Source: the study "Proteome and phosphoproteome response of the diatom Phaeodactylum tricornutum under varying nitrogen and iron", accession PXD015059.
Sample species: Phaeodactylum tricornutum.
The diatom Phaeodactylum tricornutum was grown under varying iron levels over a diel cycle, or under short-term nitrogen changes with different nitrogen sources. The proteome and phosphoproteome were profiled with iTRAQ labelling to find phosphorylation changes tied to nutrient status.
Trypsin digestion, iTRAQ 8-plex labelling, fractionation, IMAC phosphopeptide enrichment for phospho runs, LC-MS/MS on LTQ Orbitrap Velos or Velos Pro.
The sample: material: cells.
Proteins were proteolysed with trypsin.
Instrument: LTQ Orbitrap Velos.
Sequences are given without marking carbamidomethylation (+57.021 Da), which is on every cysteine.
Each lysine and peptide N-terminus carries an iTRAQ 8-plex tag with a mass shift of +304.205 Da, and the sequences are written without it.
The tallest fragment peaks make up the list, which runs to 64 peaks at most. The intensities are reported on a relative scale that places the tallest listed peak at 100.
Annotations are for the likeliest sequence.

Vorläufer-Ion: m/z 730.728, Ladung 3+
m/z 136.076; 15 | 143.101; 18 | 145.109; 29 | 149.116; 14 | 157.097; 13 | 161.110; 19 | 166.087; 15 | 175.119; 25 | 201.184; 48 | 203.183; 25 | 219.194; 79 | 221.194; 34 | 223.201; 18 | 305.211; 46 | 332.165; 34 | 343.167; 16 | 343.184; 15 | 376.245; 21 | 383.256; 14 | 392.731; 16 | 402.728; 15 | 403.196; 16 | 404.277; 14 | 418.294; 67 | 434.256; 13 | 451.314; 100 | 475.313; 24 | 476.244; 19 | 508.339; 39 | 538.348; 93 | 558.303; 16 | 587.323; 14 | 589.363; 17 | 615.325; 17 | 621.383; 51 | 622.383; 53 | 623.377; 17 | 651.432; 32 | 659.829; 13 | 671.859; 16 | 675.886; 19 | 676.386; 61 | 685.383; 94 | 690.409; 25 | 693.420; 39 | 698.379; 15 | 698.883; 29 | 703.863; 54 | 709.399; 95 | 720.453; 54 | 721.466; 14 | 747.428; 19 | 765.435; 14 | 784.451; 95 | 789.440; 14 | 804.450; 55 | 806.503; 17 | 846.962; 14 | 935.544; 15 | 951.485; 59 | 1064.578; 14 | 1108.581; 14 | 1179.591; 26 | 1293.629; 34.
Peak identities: 305.21: whole tag, 392.73: y4++, 418.29: b1, 451.31: y1, 475.31: b2, 538.35: y2, 589.36: b3, 621.38: y3-CH4SO, 685.38: y3, 690.41: b4, 720.45: y4-CH4SO, 747.43: b5, 784.45: y4, 804.45: b6, 951.49: b7, 1064.58: b8, 1108.58: y7-H2O, 1179.59: b9, 1293.63: b10
First choice: IGNTGGM(+15.99)LDNIVM(+15.99)SK
Confidence in the match: 99%
Alternative assignments: none found
Mods: oxidation on M7 and oxidation on M13; Molecular formula: C78[13C]14H160N24[15N]2O30S2; Calculated monoisotopic mass: 2189.1645 Da; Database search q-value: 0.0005; From protein: ATP-citrate synthase (PTTT1_LOCUS11645, A0A8J9S2J9); Location: 622-636; Measured neutral mass: 2189.162 Da; Order not shown by the fragments: none